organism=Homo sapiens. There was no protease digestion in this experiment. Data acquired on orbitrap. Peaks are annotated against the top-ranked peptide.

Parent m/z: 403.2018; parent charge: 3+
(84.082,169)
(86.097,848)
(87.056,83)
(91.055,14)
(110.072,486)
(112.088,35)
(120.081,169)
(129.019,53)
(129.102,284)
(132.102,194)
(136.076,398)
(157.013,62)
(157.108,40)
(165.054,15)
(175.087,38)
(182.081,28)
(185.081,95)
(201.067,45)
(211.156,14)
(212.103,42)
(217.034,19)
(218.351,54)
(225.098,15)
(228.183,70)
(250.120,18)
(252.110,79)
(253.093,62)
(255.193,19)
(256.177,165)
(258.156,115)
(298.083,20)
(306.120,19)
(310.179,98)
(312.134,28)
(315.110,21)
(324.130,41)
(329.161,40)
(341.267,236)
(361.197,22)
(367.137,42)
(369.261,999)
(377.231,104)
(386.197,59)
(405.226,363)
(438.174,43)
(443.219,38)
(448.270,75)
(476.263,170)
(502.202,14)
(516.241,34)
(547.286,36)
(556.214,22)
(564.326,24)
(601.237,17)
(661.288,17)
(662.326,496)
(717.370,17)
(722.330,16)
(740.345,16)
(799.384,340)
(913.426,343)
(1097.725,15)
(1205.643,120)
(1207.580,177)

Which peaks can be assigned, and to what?
y1 +L at 132.10, y5 at 661.29, b2 +RT at 258.16, b3 +F at 405.23, b4 +A at 476.26, b6 +AD at 662.33, b7 +H at 799.38, b8 +N at 913.43, a3 at 377.23, a4 at 448.27, precursor at 1207.58, internal DH-CO at 225.10, internal HN at 252.11, internal DH at 253.09, internal ADH at 324.13, internal DHN at 367.14, internal ADHN at 438.17, imm(L/I) at 86.10, imm(N) at 87.06, imm(H) at 110.07, imm(R-NH3) at 112.09, imm(F) at 120.08, imm(Y) at 136.08

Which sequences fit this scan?
1. RTFAADHNYL (confident, 99%)

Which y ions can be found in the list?
y1 and y5.

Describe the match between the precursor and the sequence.
Taking 403.2000 as the calculated m/z, the error equals +4.5 ppm.

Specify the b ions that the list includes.
b2, b3, b4, b6, b7 and b8.